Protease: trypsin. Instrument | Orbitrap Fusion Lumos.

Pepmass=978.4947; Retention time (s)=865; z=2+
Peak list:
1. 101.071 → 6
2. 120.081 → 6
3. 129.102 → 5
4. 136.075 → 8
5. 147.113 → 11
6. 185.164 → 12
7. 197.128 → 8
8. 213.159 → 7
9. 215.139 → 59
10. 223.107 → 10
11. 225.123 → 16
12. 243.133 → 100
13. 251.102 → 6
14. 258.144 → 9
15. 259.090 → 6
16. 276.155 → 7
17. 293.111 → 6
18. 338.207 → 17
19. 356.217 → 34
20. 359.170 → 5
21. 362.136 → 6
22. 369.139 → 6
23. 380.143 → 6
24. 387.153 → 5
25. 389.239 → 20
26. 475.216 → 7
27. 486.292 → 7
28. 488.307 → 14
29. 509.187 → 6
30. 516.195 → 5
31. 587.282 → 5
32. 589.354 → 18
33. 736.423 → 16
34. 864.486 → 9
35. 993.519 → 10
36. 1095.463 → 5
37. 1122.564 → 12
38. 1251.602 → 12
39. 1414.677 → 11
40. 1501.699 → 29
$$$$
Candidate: ELLVSYEEEQFTVLEK, 99%
Modified residues: none
Calculated monoisotopic mass: 1954.9775 Da
Explained intensity: 93%
Order not fixed by the main ion series: E1-L2
Fragment assignments: Imm-Q at 101.071, Imm-F at 120.081, y1-H2O at 129.102, Imm-Y at 136.075, y1 at 147.113, internal-LV-CO at 185.164, internal-LV at 213.159, a2 at 215.139, internal-SY-CO at 223.107, b2-H2O at 225.123, b2 at 243.133, internal-SY at 251.102, y2-H2O at 258.144, internal-EE at 259.090, y2 at 276.155, internal-YE at 293.111, b3-H2O at 338.207, b3 at 356.217, internal-SYE-H2O at 362.136, internal-EEQ-H2O at 369.139, internal-SYE at 380.143, internal-EEQ at 387.153, y3 at 389.239, y4 at 488.307, internal-SYEE at 509.187, internal-EEEQ at 516.195, y5 at 589.354, y6 at 736.423, y7 at 864.486, y8 at 993.519, y9 at 1122.564, y10 at 1251.602, y11 at 1414.677, y12 at 1501.699